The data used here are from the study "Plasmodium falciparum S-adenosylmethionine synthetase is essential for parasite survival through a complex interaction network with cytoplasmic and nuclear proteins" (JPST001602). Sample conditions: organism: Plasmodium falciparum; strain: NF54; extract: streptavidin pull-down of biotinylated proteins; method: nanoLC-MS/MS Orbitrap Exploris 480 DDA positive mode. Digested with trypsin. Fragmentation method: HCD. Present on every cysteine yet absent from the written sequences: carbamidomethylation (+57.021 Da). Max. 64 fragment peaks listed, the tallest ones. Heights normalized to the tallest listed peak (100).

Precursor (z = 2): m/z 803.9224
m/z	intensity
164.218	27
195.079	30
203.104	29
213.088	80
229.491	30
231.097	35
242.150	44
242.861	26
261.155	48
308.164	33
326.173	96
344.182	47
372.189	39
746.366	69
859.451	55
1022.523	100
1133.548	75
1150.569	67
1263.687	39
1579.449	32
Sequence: ETILQYINELENK (almost certain)
Formula: C71H115N17O25; Calculated monoisotopic mass: 1605.8250 Da; Bond coverage: 7 of 12; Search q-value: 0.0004; Neutral mass: 1605.830 Da
Matched peaks: 203.104 = a2, 213.088 = b2-H2O, 231.097 = b2, 242.150 = internal LQ, 261.155 = y2, 326.173 = b3-H2O, 344.182 = b3, 372.189 = y3-H2O, 746.366 = y6, 859.451 = y7, 1022.523 = y8, 1133.548 = y9-NH3, 1150.569 = y9